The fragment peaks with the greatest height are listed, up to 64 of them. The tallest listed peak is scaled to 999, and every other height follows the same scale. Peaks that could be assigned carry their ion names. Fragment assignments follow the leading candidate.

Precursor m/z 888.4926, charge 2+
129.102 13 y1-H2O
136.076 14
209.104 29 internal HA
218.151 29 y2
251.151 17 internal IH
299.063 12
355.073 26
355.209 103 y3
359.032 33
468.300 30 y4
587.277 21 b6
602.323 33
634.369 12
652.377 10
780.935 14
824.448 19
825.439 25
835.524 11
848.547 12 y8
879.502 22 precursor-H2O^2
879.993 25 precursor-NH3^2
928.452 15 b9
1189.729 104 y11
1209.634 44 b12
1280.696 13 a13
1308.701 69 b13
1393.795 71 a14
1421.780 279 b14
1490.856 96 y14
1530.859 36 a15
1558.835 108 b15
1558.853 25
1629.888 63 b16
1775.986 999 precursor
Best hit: LGDSVDGQRPLAVIHAK
Chance of being right: 0.99
Lower-ranked matches: none close
Theoretical neutral mass: 1774.9690 Da
Error: +0.9 ppm
Share of listed intensity explained: 90%
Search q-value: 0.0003
Measured neutral mass: 1774.971 Da
Order not fixed by the main ion series: L1-D3, S4-D6, G7-R9, P10-A12

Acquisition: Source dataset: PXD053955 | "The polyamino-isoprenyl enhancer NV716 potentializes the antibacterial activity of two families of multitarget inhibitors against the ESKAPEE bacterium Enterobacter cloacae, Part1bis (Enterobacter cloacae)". organism=Enterobacter cloacae. Digested with trypsin. Mass spectrometer: Q Exactive Plus. The peak lists were processed by MaxQuant, which moves fragments of known charge to their 1+ m/z.